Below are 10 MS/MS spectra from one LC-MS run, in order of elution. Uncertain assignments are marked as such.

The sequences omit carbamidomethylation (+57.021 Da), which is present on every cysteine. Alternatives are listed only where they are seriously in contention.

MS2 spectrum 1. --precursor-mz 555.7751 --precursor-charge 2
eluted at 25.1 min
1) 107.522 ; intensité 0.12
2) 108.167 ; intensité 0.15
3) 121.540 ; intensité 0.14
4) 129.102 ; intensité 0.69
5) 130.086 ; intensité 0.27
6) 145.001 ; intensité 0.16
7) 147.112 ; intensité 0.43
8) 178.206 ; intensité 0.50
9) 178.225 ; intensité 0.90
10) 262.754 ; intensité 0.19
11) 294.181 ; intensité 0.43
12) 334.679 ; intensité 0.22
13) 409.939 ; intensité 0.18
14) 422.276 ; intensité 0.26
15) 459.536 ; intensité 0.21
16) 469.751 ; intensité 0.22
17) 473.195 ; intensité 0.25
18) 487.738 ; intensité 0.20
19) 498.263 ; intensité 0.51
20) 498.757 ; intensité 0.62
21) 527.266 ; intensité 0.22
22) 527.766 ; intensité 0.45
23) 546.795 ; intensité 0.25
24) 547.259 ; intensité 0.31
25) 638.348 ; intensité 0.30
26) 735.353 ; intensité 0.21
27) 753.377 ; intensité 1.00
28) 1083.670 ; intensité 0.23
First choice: DK(+114.04)DTDKFK - secure
Calculated monoisotopic mass: 1109.5353 Da
Peaks accounted for:
  129.10 y_1-H2O
  130.09 y_1-NH3
  147.11 y_1
  294.18 y_2
  422.28 y_3
  473.20 b_3
  498.26 y_7++
  547.26 precursor-NH3++
  638.35 y_5
  753.38 y_6

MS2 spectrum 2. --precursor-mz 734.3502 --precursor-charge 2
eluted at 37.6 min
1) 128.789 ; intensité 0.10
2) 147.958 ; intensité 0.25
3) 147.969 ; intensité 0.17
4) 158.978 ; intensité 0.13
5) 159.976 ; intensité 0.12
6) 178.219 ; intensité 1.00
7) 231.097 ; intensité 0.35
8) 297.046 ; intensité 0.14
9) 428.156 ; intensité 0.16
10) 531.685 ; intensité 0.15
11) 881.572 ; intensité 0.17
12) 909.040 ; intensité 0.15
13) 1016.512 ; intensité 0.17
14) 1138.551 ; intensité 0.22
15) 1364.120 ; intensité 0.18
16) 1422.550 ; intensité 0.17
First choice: TEVCQTCSK(+114.04)LK - uncertain / TEVCQTCSKLK(+114.04) - outside chance
Localization is not certain.
Peaks accounted for under the best match:
  231.10 b_2
  1138.55 y_8

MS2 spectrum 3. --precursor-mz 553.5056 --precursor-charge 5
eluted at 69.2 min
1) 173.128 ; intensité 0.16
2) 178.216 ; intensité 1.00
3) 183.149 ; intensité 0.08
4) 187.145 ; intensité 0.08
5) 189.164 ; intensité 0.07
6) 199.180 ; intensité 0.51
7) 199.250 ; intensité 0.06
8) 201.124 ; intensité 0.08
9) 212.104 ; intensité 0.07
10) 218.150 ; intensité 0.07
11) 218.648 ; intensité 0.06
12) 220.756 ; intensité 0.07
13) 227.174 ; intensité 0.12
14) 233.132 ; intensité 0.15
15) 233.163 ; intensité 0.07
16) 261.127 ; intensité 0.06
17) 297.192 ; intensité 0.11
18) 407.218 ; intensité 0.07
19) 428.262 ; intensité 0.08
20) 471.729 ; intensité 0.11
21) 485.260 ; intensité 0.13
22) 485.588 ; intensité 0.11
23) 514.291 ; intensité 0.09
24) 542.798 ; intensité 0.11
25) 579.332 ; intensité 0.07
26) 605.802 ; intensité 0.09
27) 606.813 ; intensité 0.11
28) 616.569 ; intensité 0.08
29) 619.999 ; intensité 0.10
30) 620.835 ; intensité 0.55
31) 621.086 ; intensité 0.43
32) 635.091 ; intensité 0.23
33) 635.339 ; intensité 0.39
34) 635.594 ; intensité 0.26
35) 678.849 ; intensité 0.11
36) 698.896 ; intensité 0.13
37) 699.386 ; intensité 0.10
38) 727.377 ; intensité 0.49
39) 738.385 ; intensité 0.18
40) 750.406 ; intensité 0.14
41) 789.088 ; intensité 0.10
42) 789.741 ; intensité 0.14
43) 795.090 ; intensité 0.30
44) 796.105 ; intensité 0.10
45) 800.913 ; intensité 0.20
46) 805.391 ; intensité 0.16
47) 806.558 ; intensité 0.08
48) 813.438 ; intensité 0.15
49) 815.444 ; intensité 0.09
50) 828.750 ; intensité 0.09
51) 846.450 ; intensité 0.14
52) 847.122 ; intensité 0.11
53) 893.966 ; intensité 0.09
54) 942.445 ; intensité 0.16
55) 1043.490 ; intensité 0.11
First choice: ILGPGLNK(+114.04)AGKFPSLLTHNENMVAK - uncertain / ILGPGLNKAGK(+114.04)FPSLLTHNENMVAK - outside chance
Localization is not certain.
Peaks accounted for under the best match:
  199.18 a_2
  201.12 y_2-NH3
  212.10 internal-GPG
  218.15 y_2
  227.17 b_2
  471.73 y_8++
  485.26 y_13+++
  635.34 y_11++
  678.85 y_12++
  727.38 y_13++
  738.39 y_19+++
  795.09 y_21+++
  800.91 y_14++
  805.39 y_7
  846.45 y_23+++
  942.45 y_8
  1043.49 y_9

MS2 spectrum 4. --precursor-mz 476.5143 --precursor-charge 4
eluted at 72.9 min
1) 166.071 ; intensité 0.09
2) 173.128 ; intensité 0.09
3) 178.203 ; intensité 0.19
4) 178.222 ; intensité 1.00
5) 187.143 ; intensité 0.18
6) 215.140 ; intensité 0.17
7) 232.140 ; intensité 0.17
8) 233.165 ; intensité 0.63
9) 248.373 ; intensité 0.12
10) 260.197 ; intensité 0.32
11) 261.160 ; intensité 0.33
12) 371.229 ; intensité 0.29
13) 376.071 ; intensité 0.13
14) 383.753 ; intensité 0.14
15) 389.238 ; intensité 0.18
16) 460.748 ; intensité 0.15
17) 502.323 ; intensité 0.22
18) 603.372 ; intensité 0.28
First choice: FLMK(+114.04)LSHETVTIELK - probable
Calculated monoisotopic mass: 1902.0285 Da
Peaks accounted for:
  187.14 internal-TI-CO
  215.14 internal-TI
  233.17 a_2
  260.20 y_2
  261.16 b_2
  371.23 y_3-H2O
  389.24 y_3
  502.32 y_4
  603.37 y_5

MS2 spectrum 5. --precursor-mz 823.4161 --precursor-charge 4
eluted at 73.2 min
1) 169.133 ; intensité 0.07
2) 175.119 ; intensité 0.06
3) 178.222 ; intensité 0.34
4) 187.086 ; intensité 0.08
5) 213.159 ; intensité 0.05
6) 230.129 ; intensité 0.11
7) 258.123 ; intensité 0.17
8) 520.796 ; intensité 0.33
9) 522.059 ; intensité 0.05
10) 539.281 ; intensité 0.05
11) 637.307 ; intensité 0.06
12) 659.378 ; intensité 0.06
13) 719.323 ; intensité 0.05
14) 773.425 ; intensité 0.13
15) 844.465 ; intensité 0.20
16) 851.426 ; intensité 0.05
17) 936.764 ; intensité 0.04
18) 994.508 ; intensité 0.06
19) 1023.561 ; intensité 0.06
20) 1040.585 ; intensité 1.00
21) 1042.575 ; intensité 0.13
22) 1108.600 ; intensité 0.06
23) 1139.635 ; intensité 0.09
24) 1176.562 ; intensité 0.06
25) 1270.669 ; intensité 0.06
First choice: AWEGNYLASKPDTPQTSGTFVPVANELK(+114.04)R - probable
Calculated monoisotopic mass: 3289.6368 Da
Peaks accounted for:
  175.12 y_1
  230.13 a_2
  258.12 b_2
  520.80 y_8++
  659.38 y_4
  773.43 y_5
  844.47 y_6
  1023.56 y_8-NH3
  1040.59 y_8
  1139.64 y_9

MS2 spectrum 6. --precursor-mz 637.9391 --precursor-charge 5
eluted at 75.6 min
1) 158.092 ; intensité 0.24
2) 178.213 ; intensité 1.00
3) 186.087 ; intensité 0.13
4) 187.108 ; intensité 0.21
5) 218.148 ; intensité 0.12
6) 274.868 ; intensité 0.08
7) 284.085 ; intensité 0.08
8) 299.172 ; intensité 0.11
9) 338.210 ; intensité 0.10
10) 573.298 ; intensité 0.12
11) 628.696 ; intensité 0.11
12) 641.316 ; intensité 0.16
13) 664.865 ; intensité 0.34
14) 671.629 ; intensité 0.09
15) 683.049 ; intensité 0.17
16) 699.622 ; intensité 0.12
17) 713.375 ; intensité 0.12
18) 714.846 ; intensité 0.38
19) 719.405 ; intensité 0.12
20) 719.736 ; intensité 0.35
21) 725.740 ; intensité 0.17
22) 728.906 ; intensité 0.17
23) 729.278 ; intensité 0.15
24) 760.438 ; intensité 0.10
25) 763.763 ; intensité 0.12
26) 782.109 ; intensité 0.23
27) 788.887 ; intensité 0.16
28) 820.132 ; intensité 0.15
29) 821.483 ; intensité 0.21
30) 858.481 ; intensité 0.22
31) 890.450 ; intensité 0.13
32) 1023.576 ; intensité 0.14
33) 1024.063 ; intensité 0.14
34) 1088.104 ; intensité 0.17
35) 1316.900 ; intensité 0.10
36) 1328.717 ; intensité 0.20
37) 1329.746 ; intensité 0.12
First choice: NAGNEQDLGIQYK(+114.04)ALKPEVDKLNIMAAK - favoured / NAGNEQDLGIQYKALK(+114.04)PEVDKLNIMAAK - outside chance
Localization is not certain.
Peaks accounted for under the best match:
  158.09 a_2
  186.09 b_2
  218.15 y_2
  299.17 internal-GIQ
  664.87 y_12++
  728.91 y_13++
  729.28 b_7
  760.44 y_7
  782.11 y_20+++
  1023.58 y_17++
  1328.72 y_12

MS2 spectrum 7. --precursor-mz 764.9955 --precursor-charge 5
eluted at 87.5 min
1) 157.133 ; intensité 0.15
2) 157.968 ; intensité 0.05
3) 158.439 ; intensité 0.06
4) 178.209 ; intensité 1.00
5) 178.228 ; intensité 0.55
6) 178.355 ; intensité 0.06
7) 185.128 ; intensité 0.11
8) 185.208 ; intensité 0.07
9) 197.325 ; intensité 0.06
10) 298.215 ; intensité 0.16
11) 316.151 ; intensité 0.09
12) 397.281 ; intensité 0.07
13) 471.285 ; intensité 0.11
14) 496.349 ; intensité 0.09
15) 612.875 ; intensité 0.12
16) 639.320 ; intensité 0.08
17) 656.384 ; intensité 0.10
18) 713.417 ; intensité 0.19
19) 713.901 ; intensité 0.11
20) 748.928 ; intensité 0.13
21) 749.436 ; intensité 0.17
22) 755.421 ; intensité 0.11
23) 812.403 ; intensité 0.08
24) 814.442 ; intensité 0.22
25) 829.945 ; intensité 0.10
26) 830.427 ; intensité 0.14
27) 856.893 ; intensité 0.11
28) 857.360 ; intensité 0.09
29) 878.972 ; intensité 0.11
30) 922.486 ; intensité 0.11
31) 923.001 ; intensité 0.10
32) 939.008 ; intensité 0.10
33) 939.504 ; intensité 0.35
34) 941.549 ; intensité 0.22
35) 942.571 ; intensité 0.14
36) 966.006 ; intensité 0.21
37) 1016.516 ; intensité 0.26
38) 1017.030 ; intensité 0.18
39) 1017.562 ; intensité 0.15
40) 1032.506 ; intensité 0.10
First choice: AILVVFANKQDMEQAMTSSEMANSLGLPALK(+114.04)DRK - uncertain / AILVVFANKQDMEQAMTSSEMANSLGLPALKDRK(+114.04) - uncertain
Localization is not certain.
Peaks accounted for under the best match:
  157.13 a_2
  185.13 b_2
  298.22 b_3
  397.28 b_4
  471.29 y_7++
  496.35 b_5
  612.88 y_10++
  656.38 y_11++
  713.42 y_12++
  748.93 y_13++
  749.44 y_13++ isotope
  814.44 y_14++
  829.95 b_15++
  878.97 y_15++
  922.49 y_16++
  941.55 y_7
  966.01 y_17++
  1016.52 y_18++

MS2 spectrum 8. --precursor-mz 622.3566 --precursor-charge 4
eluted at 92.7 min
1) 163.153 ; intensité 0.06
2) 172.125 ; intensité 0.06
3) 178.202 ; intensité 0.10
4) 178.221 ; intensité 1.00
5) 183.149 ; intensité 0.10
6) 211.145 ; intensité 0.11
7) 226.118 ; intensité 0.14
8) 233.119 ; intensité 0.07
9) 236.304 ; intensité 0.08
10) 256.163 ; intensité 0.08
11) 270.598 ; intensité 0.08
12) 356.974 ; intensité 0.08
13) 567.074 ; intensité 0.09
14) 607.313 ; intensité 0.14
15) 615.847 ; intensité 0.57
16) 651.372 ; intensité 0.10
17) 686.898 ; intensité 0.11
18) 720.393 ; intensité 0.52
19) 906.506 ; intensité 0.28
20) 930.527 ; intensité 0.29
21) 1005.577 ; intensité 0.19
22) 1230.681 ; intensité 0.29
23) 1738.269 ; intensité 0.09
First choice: KDYSLLPLLAAAPQVGEK(+114.04)IAFK - probable
Calculated monoisotopic mass: 2485.3944 Da
Peaks accounted for:
  183.15 internal-LP-CO
  211.15 internal-LP
  226.12 b_2-H2O
  607.31 b_5
  615.85 y_10++
  651.37 y_11++
  720.39 b_6
  906.51 y_7
  930.53 b_8
  1005.58 y_8
  1230.68 y_10

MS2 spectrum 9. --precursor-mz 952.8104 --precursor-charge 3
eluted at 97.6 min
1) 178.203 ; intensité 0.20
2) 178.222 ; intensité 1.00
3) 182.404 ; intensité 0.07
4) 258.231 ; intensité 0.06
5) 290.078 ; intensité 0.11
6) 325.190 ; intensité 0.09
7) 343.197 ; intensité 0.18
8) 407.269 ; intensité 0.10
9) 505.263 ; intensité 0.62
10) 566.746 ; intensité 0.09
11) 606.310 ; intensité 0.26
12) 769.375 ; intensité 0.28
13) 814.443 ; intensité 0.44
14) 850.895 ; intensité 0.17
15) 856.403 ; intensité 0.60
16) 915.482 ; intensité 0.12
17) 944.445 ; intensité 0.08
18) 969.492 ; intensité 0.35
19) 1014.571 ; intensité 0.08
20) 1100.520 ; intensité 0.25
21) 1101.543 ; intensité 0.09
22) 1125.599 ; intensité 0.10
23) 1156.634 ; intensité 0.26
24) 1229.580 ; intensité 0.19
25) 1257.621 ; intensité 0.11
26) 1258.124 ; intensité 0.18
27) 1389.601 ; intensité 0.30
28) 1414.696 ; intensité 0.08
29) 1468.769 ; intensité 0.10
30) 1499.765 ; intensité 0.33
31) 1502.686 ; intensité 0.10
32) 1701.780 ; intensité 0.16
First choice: AGLTPK(+114.04)FIDVPTLCEMLSYTPSSSK - probable
Calculated monoisotopic mass: 2855.4085 Da
Peaks accounted for:
  290.08 internal-CE
  325.19 b_4-H2O
  343.20 b_4
  505.26 y_5
  606.31 y_6
  769.38 y_7
  814.44 internal-PK(+114.04)FIDV
  850.90 y_15++
  856.40 y_8
  969.49 y_9
  1100.52 y_10
  1156.63 b_10
  1229.58 y_11
  1257.62 y_21++
  1258.12 y_21++ isotope
  1389.60 y_12
  1502.69 y_13

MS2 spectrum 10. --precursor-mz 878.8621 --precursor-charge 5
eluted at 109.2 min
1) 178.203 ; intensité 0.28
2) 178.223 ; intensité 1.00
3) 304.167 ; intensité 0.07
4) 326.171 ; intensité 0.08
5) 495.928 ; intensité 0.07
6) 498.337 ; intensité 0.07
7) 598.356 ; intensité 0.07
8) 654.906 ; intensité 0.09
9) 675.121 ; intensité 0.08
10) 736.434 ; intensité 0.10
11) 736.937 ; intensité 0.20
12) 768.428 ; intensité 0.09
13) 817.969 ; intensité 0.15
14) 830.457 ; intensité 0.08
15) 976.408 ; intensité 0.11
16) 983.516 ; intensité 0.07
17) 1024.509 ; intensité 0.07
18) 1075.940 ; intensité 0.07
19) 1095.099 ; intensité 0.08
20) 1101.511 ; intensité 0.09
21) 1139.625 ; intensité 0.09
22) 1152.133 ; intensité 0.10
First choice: GVAAYMK(+114.04)SEDPLFVLEHSLPIDTQYYLEQQLAKPLLR - uncertain
Peaks accounted for:
  498.34 y_4
  598.36 y_10++
  654.91 y_11++
  736.43 y_12++
  817.97 y_13++
  1095.10 y_18++

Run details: The biological source of the sample is Homo sapiens. The sample: strain: HEK293T; material: cells; genotype: mysterin RING finger mutant (H4014N) overexpression; extract: K-ε-GG ubiquitin remnant peptide enrichment. Enzyme: trypsin. Which instrument and fragmentation? Orbitrap Fusion Lumos and HCD.